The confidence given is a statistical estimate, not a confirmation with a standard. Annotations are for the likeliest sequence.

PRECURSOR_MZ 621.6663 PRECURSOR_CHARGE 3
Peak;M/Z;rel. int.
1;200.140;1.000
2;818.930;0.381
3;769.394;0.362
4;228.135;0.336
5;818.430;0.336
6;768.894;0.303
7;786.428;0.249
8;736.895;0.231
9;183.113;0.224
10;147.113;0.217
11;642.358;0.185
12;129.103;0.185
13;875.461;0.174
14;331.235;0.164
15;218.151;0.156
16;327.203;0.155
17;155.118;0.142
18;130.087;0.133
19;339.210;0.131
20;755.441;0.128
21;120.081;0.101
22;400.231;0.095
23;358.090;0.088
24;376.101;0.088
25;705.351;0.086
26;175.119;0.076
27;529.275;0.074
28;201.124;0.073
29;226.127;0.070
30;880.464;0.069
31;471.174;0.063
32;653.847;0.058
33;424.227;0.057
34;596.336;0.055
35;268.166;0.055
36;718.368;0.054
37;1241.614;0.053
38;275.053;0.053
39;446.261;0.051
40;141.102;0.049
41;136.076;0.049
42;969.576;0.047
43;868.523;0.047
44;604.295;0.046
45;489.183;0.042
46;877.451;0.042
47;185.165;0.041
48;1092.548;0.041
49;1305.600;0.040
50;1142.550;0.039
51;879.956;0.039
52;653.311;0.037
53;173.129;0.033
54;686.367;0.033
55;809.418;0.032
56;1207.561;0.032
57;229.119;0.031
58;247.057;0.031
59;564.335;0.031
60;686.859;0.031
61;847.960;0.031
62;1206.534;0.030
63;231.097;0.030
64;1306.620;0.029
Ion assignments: y_1-H2O (129.103); y_1-NH3 (130.087); y_1 (147.113); a_2 (200.140); y_2-NH3 (201.124); y_2 (218.151); b_2 (228.135); int DL (229.119); int TE (231.097); b_3 (327.203); y_3 (331.235); y_4 (446.261); y_10-CH4SO(2+) (564.335); y_10(2+) (596.336); y_11(2+) (653.847); y_12-CH4SO(2+) (686.367); y_12(2+) (718.368); y_13-CH4SO(2+) (736.895); y_13(2+) (768.894); y_13(2+) M+1 (769.394); y_14-CH4SO(2+) (786.428); y_14-H2O(2+) (809.418); y_14(2+) (818.430); y_14(2+) M+1 (818.930)
ID: NLVTEDVM[Oxidation]RMLVDLAK
Certainty: 50%
Competing matches: NLVTEDVMRM[Oxidation]LVDLAK (45%)
Protein's organism: Homo sapiens
Precursor neutral mass: 1861.977 Da

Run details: Organism of origin: Homo sapiens. Conditions of this sample: method: Q Exactive, LC-MS/MS. The proteins had been digested by trypsin. Method used for fragmentation: HCD.